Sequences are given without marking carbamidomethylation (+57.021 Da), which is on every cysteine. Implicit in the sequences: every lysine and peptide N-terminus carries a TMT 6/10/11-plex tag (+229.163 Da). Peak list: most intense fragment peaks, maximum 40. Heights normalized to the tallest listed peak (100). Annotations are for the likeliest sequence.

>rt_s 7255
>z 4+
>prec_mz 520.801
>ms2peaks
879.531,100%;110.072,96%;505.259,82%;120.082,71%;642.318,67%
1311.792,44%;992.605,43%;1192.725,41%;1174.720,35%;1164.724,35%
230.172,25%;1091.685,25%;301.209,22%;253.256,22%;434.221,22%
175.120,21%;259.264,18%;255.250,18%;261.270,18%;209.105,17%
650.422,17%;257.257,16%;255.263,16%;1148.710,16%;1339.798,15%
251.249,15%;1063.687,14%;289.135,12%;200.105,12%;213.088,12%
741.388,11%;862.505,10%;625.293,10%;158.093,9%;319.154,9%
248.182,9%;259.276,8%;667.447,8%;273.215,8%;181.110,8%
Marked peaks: 175.120 = y1 +R; 434.221 = y3 +QM; 505.259 = y4 +A; 642.318 = y5 +H; 741.388 = y6 +V; 301.209 = b1 +A; 667.447 = b4 +PIR; 879.531 = b6 +PD; 1091.685 = b8 +IV; 1192.725 = b9 +T; 1339.798 = b10 +F; 158.093 = y1-NH3; 289.135 = y2-NH3; 625.293 = y5-NH3; 650.422 = b4-NH3; 862.505 = b6-NH3; 1174.720 = b9-H2O; 273.215 = a1; 1063.687 = a8; 181.110 = int HA-CO; 200.105 = int AQ; 209.105 = int HA; 213.088 = int PD; 110.072 = immonium H; 120.082 = immonium F; 230.172 = cleaved tag
Suggested sequence: APIRPDIVTFVHAQMR (near certain)
Modifications: only the fixed ones
Elemental formula: C91[13C]4H155N26[15N]O23S
Calculated mass: 2079.1614 Da
Matched intensity: 73%
Backbone bonds with an ion: 10 of 15
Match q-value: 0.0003

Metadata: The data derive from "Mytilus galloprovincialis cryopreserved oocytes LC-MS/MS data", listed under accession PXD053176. The sample was prepared from Mytilus galloprovincialis. Experimental condition: material: oocytes; multiplexed conditions: seawater control, DMSO 1.5 M, ethylene glycol 1.5 M, each cryoprotectant with flash freezing or monitored slow freezing; fraction: 8. Digestion protease: trypsin. What were the spectra measured on? LTQ Orbitrap Elite.